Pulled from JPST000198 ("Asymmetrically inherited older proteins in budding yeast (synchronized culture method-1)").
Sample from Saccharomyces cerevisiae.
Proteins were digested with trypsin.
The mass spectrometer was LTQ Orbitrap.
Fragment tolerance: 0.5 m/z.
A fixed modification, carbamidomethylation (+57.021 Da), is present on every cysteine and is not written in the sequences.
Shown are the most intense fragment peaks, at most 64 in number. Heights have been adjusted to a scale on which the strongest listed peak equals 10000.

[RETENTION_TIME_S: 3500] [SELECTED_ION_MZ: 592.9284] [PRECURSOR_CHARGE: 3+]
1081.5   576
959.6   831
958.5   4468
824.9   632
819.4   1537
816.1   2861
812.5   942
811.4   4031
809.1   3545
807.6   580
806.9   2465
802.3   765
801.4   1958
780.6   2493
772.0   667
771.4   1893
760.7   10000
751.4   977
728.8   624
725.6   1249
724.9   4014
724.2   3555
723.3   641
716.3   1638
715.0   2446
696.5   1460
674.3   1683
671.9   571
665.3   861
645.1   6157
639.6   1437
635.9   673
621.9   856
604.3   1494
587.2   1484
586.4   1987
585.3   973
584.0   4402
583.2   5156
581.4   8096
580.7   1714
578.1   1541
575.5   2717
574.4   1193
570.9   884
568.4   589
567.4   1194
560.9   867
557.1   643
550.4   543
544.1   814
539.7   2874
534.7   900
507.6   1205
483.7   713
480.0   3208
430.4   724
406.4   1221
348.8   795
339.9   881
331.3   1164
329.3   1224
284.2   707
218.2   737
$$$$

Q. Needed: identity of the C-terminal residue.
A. K (lysine).

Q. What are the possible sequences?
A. CPACDSQFDEHVIAK
Reliability: 0.99

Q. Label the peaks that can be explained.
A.
- y2, 218.2
- y3, 331.3
- y5, 567.4
- y5++, 284.2
- y6, 696.5
- y6++, 348.8
- y7, 811.4
- y7++, 406.4
- y8, 958.5
- y8++, 480.0
- y9++, 544.1
- y11++, 645.1
- y12++, 724.9
- y13++, 760.7
- y13+++, 507.6
- y14++, 809.1
- y14+++, 539.7
- b3, 329.3
- b5, 604.3
- b7, 819.4
- b9, 1081.5
- b11++, 674.3
- b12++, 724.2
- b13++, 780.6
- b14++, 816.1
- y5-NH3, 550.4
- y11-H2O++, 635.9
- b11-H2O++, 665.3
- b13-H2O++, 771.4
- b14-H2O++, 806.9
- y5 iso1, 568.4
- y7 iso1, 812.5
- y8 iso1, 959.6